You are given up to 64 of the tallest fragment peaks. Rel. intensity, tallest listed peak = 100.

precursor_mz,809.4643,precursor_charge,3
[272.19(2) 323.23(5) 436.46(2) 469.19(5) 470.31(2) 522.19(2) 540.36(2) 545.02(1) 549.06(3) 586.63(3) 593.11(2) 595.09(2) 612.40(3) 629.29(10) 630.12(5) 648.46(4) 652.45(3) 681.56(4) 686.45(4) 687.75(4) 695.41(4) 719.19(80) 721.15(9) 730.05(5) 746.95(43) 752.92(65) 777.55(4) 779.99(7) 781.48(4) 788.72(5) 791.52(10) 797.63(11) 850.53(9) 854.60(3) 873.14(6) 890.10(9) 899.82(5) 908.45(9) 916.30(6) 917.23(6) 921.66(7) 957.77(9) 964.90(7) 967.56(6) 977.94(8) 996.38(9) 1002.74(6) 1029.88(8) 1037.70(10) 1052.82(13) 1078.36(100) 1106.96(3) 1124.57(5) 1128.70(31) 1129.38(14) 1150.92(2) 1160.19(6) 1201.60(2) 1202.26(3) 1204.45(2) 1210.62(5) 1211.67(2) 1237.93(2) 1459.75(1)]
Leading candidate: AVTPELAEQLHSIFLEVIIAPK[+8.0142]
Certainty: 99%
Mods: a heavy SILAC label on K22
Precursor mass error: -0.1 ppm
Backbone bonds with an ion: 12 of 21
Source protein: Bifunctional purine biosynthesis protein PurH (purH, A6QFT1)
Location: 293-314
Protein's organism: Staphylococcus aureus
Precursor neutral mass: 2425.371 Da
Residues whose order the peaks leave open: A1-V2, E5-L6, E8-H11, F14-L15, V17-I18, A20-K22
Peak labels:
mz,ion
323.23,y3
648.46,y6
777.55,y7
1037.70,y9
1150.92,y10
1237.93,y11
873.14,y15^2+
908.45,y16^2+
1029.88,y18^2+
1078.36,y19^2+
719.19,y19^3+
1128.70,y20^2+
752.92,y20^3+
272.19,b3
695.41,b13^2+
890.10,b16^2+
996.38,b18^2+
1052.82,b19^2+
746.95,y20-18^3+
921.66,b9-18

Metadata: Derived from Staphylococcus aureus subsp. aureus str. Newman. Recorded for this sample: strain: Newman; material: cells; medium: chemically defined medium without methionine; treatment: methionine addition after methionine deprivation; dose: 10 mM methionine. Digestion: trypsin. Fragments were measured at unit resolution, so match them within 0.5 m/z.